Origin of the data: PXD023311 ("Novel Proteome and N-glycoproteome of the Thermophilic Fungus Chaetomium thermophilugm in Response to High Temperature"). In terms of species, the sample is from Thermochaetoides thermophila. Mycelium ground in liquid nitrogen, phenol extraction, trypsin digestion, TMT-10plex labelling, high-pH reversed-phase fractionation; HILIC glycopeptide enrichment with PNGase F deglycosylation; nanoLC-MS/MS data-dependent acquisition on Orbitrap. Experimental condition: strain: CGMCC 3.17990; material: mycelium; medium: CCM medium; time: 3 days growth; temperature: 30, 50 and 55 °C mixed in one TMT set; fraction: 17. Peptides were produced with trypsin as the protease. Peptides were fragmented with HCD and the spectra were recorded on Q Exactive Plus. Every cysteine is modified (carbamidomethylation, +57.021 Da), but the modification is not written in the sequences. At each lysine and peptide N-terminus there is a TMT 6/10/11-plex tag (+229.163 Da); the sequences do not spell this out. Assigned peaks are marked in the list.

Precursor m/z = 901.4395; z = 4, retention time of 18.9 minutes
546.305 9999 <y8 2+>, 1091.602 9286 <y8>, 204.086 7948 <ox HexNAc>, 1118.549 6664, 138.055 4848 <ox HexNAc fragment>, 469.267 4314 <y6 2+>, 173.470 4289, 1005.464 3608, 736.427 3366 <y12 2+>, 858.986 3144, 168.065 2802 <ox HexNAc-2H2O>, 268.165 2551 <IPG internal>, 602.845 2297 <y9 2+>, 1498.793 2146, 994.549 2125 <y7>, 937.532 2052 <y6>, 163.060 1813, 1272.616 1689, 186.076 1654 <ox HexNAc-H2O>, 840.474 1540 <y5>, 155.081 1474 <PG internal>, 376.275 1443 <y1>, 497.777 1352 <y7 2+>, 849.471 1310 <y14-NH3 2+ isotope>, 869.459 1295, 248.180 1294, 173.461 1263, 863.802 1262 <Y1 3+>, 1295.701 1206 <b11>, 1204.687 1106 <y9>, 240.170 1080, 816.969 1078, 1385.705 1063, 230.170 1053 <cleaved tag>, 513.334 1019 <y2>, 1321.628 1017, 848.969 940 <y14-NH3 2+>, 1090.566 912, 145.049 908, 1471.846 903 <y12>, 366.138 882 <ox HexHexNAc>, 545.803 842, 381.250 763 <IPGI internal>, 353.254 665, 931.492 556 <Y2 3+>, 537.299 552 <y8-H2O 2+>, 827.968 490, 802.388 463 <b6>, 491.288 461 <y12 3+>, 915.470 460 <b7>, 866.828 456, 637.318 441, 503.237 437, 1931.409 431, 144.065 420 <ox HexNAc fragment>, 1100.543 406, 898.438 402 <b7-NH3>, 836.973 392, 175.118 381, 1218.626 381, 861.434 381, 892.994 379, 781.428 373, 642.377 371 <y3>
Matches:
#1 GN[+1216.4229]QSGEIPGILPGPPTEHK (90%)
Modifications: an N-glycan of composition HexNAc2Hex5 on N2; Molecular formula: C146[13C]8H250N28[15N]2O67; Monoisotopic mass: 3601.7287 Da; Mass error: +0.1 ppm; Matched intensity: 65%; From protein: Mannan endo-1,6-alpha-mannosidase (CTHT_0020800, G0S3F2); Location: 59-77; Organism: Chaetomium thermophilum; Precursor neutral mass: 3601.729 Da